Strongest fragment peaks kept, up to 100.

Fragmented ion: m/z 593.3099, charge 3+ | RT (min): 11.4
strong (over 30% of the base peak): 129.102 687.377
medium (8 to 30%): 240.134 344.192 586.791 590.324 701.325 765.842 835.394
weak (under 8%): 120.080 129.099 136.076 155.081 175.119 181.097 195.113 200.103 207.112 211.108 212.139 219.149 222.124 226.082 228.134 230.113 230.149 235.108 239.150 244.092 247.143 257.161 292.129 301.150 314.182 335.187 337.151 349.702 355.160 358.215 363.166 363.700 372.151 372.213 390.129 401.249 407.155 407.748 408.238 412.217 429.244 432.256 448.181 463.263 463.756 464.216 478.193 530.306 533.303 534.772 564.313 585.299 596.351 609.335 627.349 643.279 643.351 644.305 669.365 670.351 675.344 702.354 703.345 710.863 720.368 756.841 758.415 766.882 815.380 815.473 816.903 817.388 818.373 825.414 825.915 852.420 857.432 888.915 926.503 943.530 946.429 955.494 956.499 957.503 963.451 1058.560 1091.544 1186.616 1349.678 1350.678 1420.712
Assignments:
136.076  immonium Y
155.081  int. PG
175.119  y(1)
200.103  int. QA
207.112  int. AY-CO
212.139  b(2)-H2O
230.113  int. TQ
230.149  b(2)
235.108  int. AY
244.092  int. QD
257.161  int. QK
292.129  int. YQ
301.150  int. TQA
335.187  y(7)-H2O++
344.192  y(7)++
363.166  int. QAY
372.151  int. QDQ
401.249  a(4)
407.155  int. YQD
408.238  y(8)++
412.217  b(4)-NH3
429.244  b(4)
432.256  y(4)
463.263  y(9)-H2O++
463.756  y(9)-NH3++
464.216  int. TQAY
478.193  int. AYQD
533.303  y(5)
585.299  y(11)-NH3++
590.324  y(6)
669.365  y(7)-H2O
670.351  y(7)-NH3
675.344  y(12)++
687.377  y(7)
702.354  b(6)-H2O
703.345  b(6)-NH3
710.863  y(13)++
720.368  b(6)
815.473  y(8)
816.903  y(15)-NH3++
817.388  b(7)-H2O
818.373  b(7)-NH3
825.414  y(15)++
825.915  y(15)++ 13C
835.394  b(7)
926.503  y(9)-NH3
943.530  y(9)
946.429  b(8)-NH3
963.451  b(8)
1058.560  y(10)
1091.544  b(9)
1186.616  y(11)
1349.678  y(12)
1350.678  y(12) 13C
1420.712  y(13)
Assignment: KTQAYQDQKPGTSGLR (prob. 0.99)
Elemental formula: C75H124N24O26
Calculated mass: 1776.9119 Da
Error: -2.2 ppm
Intensity explained: 60%
Source protein: Phosphoglucomutase-1 (PGM1, P36871)

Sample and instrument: This one is from Homo sapiens. Fragmentation mode: HCD.